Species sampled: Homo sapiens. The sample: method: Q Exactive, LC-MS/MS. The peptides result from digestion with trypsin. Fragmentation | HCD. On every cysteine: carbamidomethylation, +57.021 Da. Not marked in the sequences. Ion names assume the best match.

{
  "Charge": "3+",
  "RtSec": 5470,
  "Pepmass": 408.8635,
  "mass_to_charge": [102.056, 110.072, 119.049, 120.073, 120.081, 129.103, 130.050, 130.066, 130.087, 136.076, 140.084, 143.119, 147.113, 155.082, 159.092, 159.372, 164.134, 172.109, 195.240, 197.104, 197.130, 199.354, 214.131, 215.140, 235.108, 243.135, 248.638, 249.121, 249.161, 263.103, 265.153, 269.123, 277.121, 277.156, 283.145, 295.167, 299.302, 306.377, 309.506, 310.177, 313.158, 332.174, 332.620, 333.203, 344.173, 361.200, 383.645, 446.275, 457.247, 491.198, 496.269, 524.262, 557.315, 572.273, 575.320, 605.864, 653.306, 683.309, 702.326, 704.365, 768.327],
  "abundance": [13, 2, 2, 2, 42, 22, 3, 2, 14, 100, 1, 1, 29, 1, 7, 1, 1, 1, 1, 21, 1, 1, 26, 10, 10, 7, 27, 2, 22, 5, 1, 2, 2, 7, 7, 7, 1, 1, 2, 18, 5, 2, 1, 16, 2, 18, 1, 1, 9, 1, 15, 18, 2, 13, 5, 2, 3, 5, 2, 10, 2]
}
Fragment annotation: 147.113 [y1], 310.177 [y2], 457.247 [y3], 572.273 [y4], 214.131 [b2], 361.200 [b3], 524.262 [b4], 653.306 [b5], 768.327 [b6], 129.103 [y1-H2O], 130.087 [y1-NH3], 683.309 [y5-H2O], 197.104 [b2-NH3], 344.173 [b3-NH3], 333.203 [a3], 496.269 [a4], 235.108 [int DF-CO], 263.103 [int DF], 102.056 [imm(E)], 120.081 [imm(F)], 136.076 [imm(Y)]
Proposed peptide: GRFYEDFYK (0.99)
Elemental formula: C59H77N13O16
Calculated monoisotopic mass: 1223.5611 Da
Cleavages seen: 7 of 8
From protein: GATOR1 complex protein DEPDC5 (DEPDC5, O75140)
Stretches of unproven order: G1-R2